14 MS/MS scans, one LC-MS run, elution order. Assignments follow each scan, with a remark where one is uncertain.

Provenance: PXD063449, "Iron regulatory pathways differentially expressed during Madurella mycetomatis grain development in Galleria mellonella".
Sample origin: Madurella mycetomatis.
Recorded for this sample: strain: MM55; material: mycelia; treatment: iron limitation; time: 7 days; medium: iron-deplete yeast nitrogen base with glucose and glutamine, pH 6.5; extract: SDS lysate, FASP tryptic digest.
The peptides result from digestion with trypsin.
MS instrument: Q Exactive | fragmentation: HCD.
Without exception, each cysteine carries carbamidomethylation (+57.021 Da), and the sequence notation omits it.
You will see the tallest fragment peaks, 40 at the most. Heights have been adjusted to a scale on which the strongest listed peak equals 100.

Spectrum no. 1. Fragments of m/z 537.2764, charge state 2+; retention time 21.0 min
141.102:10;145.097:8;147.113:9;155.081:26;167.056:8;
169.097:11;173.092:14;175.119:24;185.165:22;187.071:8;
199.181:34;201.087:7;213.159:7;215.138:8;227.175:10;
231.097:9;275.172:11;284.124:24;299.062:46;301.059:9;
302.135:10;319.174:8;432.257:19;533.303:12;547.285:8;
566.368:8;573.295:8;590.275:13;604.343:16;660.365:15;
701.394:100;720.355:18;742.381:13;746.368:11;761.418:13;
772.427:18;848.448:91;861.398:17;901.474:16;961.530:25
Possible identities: {"IVDGVGEEGAK": "90%"}
Calculated mass: 1072.5401 Da; Error: -1.7 ppm; From protein: Phosphotransferase (MMYC01_203869, A0A175W7P0)
Peaks accounted for: 147.11 y1, 185.17 a2, 213.16 b2, 275.17 y3, 590.28 y6, 746.37 y8, 861.40 y9

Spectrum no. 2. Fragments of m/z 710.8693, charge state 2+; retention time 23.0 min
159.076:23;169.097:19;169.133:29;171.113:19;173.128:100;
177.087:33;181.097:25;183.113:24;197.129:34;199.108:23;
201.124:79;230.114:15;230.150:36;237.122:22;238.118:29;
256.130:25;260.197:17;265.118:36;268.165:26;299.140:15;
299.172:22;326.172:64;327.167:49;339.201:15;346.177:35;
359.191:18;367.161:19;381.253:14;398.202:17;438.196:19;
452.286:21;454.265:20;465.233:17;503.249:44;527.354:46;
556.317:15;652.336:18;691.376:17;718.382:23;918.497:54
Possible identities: {"VTYTKPVEPTGAAS": "80%", "anything else": "20%"}
Peaks accounted for: 159.08 y2-H2O, 173.13 a2, 177.09 y2, 183.11 b2-H2O, 201.12 b2, 230.11 y3-H2O, 238.12 int. PTG-H2O, 256.13 int. PTG, 326.17 int. PVE, 327.17 int. PTGA, 346.18 b3-H2O, 398.20 int. PTGAA, 454.27 int. KPVE, 465.23 b4, 503.25 y6, 652.34 y13-H2O(2+), 918.50 b8

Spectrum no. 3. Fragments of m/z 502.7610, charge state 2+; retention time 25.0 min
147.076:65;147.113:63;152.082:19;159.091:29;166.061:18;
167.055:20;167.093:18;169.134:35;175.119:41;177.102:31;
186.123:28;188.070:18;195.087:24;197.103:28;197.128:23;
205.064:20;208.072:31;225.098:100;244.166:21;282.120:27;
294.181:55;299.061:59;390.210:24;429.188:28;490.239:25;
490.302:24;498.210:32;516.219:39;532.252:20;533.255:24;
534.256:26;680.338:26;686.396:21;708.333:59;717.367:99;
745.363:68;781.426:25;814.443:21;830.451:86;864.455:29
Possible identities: not identified

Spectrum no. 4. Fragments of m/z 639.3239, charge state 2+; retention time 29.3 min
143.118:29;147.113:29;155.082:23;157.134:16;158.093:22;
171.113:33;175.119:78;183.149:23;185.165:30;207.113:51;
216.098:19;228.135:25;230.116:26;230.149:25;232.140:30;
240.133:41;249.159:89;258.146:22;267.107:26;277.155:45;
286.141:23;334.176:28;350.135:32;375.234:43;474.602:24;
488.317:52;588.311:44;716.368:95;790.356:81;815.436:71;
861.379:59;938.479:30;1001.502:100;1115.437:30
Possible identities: {"LYGEVGAGVAEGR": "90%"}
Calculated mass: 1276.6412 Da; Error: -6.2 ppm; From protein: Multifunctional fusion protein (MMYC01_202841, A0A175W9Z4)
Peaks accounted for: 143.12 int. VA-CO, 158.09 y1-NH3, 171.11 int. VA, 175.12 y1, 228.14 int. VGA, 232.14 y2, 249.16 a2, 277.16 b2, 286.14 int. GEV, 334.18 b3, 350.14 int. YGE, 588.31 y6, 716.37 y8, 815.44 y9, 1001.50 y11

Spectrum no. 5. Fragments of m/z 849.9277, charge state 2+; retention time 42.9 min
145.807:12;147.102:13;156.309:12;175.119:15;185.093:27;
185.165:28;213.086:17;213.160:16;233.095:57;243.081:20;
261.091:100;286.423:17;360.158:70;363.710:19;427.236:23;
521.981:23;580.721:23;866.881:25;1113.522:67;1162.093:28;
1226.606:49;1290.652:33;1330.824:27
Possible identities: {"EMVILGTEYAGEMKK": "90%"}
Calculated mass: 1697.8368 Da; Error: +2.4 ppm; From protein: Phosphoenolpyruvate carboxykinase (ATP) (MMYC01_209539, A0A175VS81)
Peaks accounted for: 185.17 int. VI-CO, 213.16 int. VI, 233.10 a2, 243.08 b2-H2O, 261.09 b2, 360.16 b3, 1113.52 y10, 1226.61 y11

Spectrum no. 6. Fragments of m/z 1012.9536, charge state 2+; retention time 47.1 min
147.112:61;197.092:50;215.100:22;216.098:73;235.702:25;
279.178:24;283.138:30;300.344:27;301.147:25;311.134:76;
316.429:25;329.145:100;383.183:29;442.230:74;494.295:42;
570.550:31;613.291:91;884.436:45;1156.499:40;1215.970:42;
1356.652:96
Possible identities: {"[Acetyl]-ATNLNGAANGSSSNDDFTVK": "90%"}
Calculated mass: 2023.9083 Da; Error: -7.7 ppm; From protein: pyridoxal 5'-phosphate synthase (glutamine hydrolyzing) (MMYC01_203934, A0A175WCW2)
Peaks accounted for: 147.11 y1, 197.09 b2-H2O, 215.10 b2, 216.10 int. TN, 301.15 a3, 311.13 b3-H2O, 329.15 b3, 442.23 b4, 494.30 y4, 613.29 b6, 1156.50 y11

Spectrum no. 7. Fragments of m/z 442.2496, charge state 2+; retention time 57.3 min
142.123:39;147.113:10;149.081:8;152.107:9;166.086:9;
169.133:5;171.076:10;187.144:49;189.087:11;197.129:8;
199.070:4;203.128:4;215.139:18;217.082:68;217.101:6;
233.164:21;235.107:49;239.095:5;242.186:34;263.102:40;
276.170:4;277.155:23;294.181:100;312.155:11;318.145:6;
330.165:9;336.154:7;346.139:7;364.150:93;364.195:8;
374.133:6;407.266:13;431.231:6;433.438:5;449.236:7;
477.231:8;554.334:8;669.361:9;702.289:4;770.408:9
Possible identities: {"[Acetyl]-SSLFFIK": "40%", "[Acetyl]-SSLFIFK": "10%", "anything else": "50%"}
These differ by one swap of neighbours.
Peaks accounted for for the first candidate: 147.11 y1, 189.09 a2, 199.07 b2-H2O, 217.08 b2, 242.19 y2-H2O, 312.16 b3-H2O, 330.17 b3, 407.27 y3, 449.24 a4, 477.23 b4, 554.33 y4

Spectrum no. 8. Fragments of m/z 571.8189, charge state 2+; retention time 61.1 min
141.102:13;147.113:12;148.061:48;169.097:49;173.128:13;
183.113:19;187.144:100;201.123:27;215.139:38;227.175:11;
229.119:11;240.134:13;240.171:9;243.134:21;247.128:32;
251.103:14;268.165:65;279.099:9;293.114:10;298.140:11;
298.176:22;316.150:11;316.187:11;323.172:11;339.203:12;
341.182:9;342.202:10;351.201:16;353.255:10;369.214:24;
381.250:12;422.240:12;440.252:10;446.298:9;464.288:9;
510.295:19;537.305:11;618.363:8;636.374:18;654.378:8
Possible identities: {"TITAPAVIEVE": "90%"}
Calculated mass: 1141.6231 Da; Error: +0.2 ppm; From protein: UDP-N-acetylglucosamine diphosphorylase (MMYC01_204147, A0A175W8M9)
Peaks accounted for: 141.10 int. AP-CO, 148.06 y1, 169.10 int. AP, 187.14 a2, 215.14 b2, 229.12 y2-H2O, 240.13 int. APA, 243.13 int. IE, 247.13 y2, 268.17 int. PAV, 298.18 b3-H2O, 316.19 b3, 339.20 int. APAV, 341.18 int. TAPA, 342.20 int. VIE, 369.21 b4-H2O, 381.25 int. PAVI, 510.30 int. PAVIE, 537.31 b6-H2O, 636.37 b7-H2O, 654.38 b7

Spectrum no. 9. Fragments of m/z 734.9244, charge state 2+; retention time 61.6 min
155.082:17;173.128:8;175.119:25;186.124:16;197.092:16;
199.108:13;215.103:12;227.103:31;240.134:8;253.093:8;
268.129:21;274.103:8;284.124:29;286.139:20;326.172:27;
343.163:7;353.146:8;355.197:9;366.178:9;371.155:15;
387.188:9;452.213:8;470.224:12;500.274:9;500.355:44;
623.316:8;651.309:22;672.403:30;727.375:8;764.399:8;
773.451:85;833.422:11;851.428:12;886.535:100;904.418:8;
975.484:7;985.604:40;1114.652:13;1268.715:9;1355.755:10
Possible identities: no reliable match

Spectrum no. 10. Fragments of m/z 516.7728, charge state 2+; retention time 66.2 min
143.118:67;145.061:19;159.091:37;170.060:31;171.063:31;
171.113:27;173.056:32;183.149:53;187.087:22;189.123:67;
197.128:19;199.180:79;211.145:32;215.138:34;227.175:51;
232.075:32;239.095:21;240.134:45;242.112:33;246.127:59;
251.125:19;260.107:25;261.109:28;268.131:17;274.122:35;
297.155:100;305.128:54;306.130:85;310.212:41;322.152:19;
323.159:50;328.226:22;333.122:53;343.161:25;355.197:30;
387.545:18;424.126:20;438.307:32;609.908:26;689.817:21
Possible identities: {"LLTACIGDGL": "55%", "anything else": "45%"}
Peaks accounted for: 171.11 y2-H2O, 189.12 y2, 199.18 a2, 227.18 b2, 310.21 b3-H2O, 328.23 b3, 343.16 y4-H2O

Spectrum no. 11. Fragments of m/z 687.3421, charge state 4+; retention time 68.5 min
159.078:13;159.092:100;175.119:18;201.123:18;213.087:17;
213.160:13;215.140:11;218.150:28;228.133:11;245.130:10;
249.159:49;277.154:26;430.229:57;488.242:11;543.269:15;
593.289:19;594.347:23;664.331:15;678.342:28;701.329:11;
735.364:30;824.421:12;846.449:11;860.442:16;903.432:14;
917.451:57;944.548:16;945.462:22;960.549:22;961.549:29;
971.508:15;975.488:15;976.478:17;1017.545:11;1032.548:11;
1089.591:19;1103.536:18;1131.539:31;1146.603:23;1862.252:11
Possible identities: {"YIVATDIEHHIFVSEWAAAYPDAK": "90%"}
Calculated mass: 2745.3439 Da; Error: -1.7 ppm; From protein: Beta-lactamase-like protein (MMYC01_202075, A0A175WB88)
Peaks accounted for: 159.09 imm(W), 201.12 y2-NH3, 213.09 int. PD, 213.16 int. IV, 218.15 y2, 249.16 a2, 277.15 b2, 430.23 y4, 593.29 y5, 664.33 y6, 735.36 y7

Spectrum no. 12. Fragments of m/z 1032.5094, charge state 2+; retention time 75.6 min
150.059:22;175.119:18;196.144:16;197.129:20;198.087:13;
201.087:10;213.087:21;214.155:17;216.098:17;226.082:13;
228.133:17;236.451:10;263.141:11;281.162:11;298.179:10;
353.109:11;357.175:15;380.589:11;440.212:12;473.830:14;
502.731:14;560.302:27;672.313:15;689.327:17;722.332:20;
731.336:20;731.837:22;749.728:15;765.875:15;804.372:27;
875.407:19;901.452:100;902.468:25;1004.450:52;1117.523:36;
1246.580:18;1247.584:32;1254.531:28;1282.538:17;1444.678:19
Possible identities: unassigned

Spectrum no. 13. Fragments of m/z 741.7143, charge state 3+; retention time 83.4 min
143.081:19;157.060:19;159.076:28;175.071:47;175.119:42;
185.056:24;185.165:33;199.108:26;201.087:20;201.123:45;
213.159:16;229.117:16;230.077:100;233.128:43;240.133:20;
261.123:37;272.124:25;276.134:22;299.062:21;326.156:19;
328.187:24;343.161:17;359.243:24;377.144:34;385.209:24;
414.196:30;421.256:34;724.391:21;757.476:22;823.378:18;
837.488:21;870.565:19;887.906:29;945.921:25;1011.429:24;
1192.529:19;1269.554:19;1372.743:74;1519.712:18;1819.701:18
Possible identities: no peptide assigned

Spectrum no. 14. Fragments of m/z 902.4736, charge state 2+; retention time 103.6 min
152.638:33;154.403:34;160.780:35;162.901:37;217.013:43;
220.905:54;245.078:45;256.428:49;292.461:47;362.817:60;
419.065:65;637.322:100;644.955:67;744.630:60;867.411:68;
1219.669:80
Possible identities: no reliable match